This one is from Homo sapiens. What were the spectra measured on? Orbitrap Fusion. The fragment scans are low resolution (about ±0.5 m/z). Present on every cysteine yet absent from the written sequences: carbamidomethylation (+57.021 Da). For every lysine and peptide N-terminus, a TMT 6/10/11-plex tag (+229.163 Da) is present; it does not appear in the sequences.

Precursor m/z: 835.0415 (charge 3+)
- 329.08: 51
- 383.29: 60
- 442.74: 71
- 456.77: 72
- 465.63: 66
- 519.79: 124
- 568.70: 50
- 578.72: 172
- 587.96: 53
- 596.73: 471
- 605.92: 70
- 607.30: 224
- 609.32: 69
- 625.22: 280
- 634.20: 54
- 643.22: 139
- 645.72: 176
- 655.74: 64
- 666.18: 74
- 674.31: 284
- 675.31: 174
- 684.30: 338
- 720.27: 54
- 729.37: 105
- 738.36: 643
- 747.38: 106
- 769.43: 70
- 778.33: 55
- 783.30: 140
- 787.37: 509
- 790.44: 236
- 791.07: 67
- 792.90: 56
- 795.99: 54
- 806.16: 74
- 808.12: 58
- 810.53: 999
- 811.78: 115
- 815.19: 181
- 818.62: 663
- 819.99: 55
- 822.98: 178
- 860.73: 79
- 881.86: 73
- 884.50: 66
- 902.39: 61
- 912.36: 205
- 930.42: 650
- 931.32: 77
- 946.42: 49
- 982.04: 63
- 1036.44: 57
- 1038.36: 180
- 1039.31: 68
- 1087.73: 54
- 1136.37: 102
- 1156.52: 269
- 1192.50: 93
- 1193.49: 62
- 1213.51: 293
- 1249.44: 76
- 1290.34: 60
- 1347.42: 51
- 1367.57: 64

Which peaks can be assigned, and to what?
329.08: y3 +GPR
643.22: y6 +EAN
815.19: y8 +GD
1136.37: y11 +PGS[+79.9663]
568.70: y11^2
1290.34: y13 +PG
645.72: y13^2
1347.42: y14 +G
674.31: y14^2
787.37: y16^2 +PE
860.73: y17^2 +F
609.32: b3 +LEH
783.30: b5 +SS
930.42: b6 +F
465.63: b6^2
1156.52: b8 +PE
578.72: b8^2
1213.51: b9 +G
607.30: b9^2
655.74: b10^2 +P
1367.57: b11 +G
684.30: b11^2
442.74: y9-H3PO4^2
1038.36: y11-H3PO4
519.79: y11-H3PO4^2
1192.50: y13-H3PO4
596.73: y13-H3PO4^2
1249.44: y14-H3PO4
738.36: y16-H3PO4^2
778.33: y16-H2O^2
811.78: y17-H3PO4^2
912.36: b6-H2O
795.99: b14-H3PO4^2
881.86: b16-H3PO4^2
946.42: b17-H3PO4^2
982.04: b18-H3PO4^2
902.39: a6
625.22: y6-H2O or y14-H3PO4^2
931.32: b6 isotope

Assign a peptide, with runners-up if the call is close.
LEHSSFPEGPGPGS[+79.9663]GDEANGPR
Reliability: near certain, 99%

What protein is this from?
Spectrin beta chain, non-erythrocytic 2 (SPTBN2, O15020), residues 2158 to 2179.

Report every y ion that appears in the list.
y3, y6, y8, y11, y13, y14, y16 and y17.

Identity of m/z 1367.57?
m/z 1367.57 is labelled b11, which refers to the first 11 residues (LEHSSFPEGPG), charge 1+.

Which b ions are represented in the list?
b3, b5, b6, b8, b9, b10 and b11.